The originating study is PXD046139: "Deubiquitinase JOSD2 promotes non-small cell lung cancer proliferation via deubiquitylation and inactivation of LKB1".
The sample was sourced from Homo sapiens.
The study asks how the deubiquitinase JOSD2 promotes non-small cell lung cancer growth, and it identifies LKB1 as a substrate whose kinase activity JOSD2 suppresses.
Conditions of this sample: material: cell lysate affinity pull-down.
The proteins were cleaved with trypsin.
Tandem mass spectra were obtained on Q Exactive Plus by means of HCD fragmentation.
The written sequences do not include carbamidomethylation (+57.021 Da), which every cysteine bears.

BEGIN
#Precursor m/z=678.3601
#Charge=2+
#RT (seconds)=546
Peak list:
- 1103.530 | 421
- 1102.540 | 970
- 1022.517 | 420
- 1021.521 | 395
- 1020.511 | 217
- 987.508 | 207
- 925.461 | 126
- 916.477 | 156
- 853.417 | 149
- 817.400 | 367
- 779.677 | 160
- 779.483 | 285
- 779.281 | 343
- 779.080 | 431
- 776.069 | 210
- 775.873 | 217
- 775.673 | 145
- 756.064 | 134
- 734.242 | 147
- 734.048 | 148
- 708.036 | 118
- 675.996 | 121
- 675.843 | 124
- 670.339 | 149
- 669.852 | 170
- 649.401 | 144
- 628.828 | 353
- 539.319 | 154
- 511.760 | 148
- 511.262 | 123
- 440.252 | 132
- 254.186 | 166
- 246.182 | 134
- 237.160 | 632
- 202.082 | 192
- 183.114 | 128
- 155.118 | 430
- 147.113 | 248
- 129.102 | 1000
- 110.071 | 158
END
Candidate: [Delta:H(2)C(2)]-VKDAVEQQGEVK (low)
Fragment matches: 129.10: y(1)-H2O+, 147.11: y(1)+, 237.16: b(2)-NH3+, 246.18: y(2)+, 254.19: b(2)+, 440.25: b(4)+, 539.32: b(5)+, 669.85: precursor-NH3++, 817.40: y(7)+, 916.48: y(8)+, 987.51: y(9)+, 1102.54: y(10)+